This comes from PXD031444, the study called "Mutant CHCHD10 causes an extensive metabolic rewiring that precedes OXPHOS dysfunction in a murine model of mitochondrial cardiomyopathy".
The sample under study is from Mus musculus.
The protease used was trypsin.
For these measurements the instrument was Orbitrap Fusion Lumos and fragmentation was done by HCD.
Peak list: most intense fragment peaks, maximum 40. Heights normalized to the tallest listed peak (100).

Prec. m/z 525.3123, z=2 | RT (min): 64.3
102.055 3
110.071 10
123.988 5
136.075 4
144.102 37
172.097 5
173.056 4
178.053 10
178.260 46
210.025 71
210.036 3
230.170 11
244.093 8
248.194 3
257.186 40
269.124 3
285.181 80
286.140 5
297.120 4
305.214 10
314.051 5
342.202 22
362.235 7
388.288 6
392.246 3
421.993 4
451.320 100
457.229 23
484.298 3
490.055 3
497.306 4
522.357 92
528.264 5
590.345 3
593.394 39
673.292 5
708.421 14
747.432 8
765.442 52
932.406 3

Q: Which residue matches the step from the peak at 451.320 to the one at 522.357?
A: The gap amounts to 71.037; the matching residue is alanine (A) at residue mass 71.037.

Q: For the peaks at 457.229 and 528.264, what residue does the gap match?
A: A difference of 71.035 is observed; it matches alanine (A), residue mass 71.037.

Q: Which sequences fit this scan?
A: LDLDAAK[+304.2071] (prob. 95%)

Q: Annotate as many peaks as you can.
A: 451.320 = y1; 522.357 = y2; 593.394 = y3; 457.229 = b4; 342.202 = b3; 708.421 = y4; 305.214 = cleaved tag; 528.264 = b5

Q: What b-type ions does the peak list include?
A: b3, b4 and b5.